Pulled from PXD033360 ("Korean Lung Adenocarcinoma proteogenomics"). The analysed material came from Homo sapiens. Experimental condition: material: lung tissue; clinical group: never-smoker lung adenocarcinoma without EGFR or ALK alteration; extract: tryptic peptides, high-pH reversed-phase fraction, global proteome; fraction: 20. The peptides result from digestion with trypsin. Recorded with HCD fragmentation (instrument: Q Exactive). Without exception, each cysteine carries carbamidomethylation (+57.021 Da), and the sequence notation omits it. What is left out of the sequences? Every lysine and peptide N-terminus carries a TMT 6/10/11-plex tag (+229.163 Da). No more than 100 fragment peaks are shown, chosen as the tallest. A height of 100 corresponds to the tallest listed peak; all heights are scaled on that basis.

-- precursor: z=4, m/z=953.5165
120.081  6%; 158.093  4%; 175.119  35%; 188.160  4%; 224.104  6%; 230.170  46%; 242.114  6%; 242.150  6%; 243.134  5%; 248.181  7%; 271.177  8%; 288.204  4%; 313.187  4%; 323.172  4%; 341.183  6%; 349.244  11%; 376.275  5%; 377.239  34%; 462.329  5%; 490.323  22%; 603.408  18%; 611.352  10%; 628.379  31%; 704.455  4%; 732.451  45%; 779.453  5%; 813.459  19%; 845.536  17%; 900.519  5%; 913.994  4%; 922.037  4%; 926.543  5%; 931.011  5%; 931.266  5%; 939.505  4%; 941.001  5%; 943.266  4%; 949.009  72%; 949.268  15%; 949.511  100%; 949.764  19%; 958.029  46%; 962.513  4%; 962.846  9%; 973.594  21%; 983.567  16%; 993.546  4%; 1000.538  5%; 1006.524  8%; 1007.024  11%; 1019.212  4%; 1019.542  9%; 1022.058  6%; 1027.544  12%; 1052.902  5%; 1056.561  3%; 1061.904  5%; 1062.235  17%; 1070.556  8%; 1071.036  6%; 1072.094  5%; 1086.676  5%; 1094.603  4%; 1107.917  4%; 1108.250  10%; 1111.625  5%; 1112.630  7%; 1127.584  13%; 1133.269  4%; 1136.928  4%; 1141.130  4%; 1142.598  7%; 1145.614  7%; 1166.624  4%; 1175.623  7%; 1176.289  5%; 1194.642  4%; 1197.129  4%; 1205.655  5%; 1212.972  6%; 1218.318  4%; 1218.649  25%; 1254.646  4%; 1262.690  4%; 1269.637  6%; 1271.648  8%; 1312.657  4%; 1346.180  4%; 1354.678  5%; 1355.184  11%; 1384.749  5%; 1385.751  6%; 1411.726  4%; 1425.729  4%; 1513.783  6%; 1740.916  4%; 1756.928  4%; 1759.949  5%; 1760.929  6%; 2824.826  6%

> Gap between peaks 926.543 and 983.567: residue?
Gap 57.024: glycine (G), residue mass 57.021.

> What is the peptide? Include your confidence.
1) FLLELQISNNRLEDAGVRELCQGLGQPGSVLR (near certain, 99%)

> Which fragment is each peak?
949.511 b(14)-NH3^2 | 949.009 y(18)^2 | 230.170 whole tag | 958.029 b(14)^2 | 732.451 b(4) | 175.119 y(1) | 377.239 b(1) | 628.379 y(6) | 490.323 b(2) | 973.594 b(6) | 813.459 y(8) | 603.408 b(3) | 845.536 b(5) | 1062.235 b(26)^3 M+1 | 983.567 y(10) | 949.268 precursor-NH3^4 | 1127.584 y(21)^2 | 349.244 a(1) | 1355.184 y(25)-NH3^2 M+1 | 1007.024 y(19)^2 M+1 | 611.352 y(6)-NH3 | 1108.250 y(30)^3 M+1 | 1019.542 b(25)^3 M+1 | 962.846 b(23)^3 M+1 | 271.177 y(2)-NH3 | 1006.524 y(19)^2 | 1271.648 y(12) | 1145.614 y(31)^3 | 1112.630 y(11) M+1 | 1022.058 b(16)^2 | 120.081 immonium F | 242.114 PGS internal | 341.183 PGSV internal | 224.104 PGS-H2O internal | 1385.751 y(13) M+1 | 242.150 LQ internal | 1513.783 y(14) | 1071.036 y(20)^2 | 1111.625 y(11) | 779.453 b(11)^2 | 243.134 LE internal | 1384.749 y(13) | 1354.678 y(25)-NH3^2 | 926.543 y(9) | 462.329 a(2) | 900.519 b(13)^2 | 1061.904 b(26)^3 | 1086.676 b(7) | 158.093 y(1)-NH3 | 288.204 y(2) | 1141.130 b(18)-NH3^2 | 1019.212 b(25)^3 | 1094.603 y(11)-NH3 | 1197.129 y(22)-NH3^2 | 1107.917 y(30)^3 | 993.546 b(15)^2 | 962.513 b(23)^3 | 704.455 a(4)